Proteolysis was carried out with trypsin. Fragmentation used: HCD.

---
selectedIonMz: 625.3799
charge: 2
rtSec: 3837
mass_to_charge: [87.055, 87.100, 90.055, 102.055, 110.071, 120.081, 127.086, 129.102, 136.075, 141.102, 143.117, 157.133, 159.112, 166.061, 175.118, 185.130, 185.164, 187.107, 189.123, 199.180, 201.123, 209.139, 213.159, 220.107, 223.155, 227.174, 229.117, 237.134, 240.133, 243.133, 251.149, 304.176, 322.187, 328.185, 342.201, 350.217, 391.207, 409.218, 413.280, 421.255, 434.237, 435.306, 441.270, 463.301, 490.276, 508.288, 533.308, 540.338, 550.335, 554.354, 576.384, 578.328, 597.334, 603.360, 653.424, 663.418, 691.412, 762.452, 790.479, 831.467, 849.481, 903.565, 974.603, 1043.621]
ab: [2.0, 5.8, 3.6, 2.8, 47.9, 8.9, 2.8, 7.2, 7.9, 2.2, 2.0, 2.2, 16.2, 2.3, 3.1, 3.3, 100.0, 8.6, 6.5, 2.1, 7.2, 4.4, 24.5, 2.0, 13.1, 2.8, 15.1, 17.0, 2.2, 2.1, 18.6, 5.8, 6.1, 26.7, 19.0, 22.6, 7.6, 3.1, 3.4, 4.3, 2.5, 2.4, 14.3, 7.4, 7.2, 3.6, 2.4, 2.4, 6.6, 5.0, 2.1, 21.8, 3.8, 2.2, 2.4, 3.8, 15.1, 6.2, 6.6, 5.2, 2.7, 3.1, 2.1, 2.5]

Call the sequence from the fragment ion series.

The precursor m/z of 625.3799 at charge 2+ translates to a neutral mass of 1248.745 Da.

y ladder from the C-terminus, baseline water + proton = 19.018:
y1 90.055: +71.037 = A
y2 189.123: +99.068 = V
y(n) 597.334: +408.211 = a gap that this step does not resolve
Intact peptide (MH+) less the final y ion: 652.42 = a gap that this step does not resolve

b-ion ladder, read starting at the N-terminus, from a single proton (1.007):
b2 213.159: +212.152 = a gap (could be L/I + V, in either order)
b3 328.185: +115.026 = D
b4 441.270: +113.085 = L/I
b5 554.354: +113.084 = L/I
b6 653.424: +99.070 = V
b7 790.479: +137.055 = H
b8 903.565: +113.086 = L/I
b9 974.603: +71.038 = A
Whole peptide (MH+, less water) minus the last b ion: 257.14 = a gap (could be E + K, or R + T, in either order)

Joining the ladders at b 974.603 and y 189.123: 87.03 = S

Combined: {212.152}DLLVHLASVA. These steps give only the mass of each gap. L is written for L/I.

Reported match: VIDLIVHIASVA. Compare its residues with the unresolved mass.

212.152 Da is VI, whose residues add up to 212.152.
The peptide's calculated mass is 1248.744 Da.

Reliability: 0.99
Fragment matches: 90.055 [y1]; 189.123 [y2]; 597.334 [y6]; 213.159 [b2]; 328.185 [b3]; 441.270 [b4]; 554.354 [b5]; 653.424 [b6]; 790.479 [b7]; 903.565 [b8]; 974.603 [b9]; 1043.621 [b10-18]; 185.164 [a2]; 159.112 [int SV-28]; 187.107 [int SV]; 199.180 [int LI-28]; 201.123 [int ID-28]; 209.139 [int VH-28]; 223.155 [int HI-28]; 227.174 [int LI]; 229.117 [int ID]; 237.134 [int VH]; 251.149 [int HI]; 322.187 [int HIA]; 342.201 [int IDL]; 350.217 [int IVH]; 409.218 [int HIAS]; 421.255 [int VHIA]; 463.301 [int LIVH]; 110.071 [imm(H)]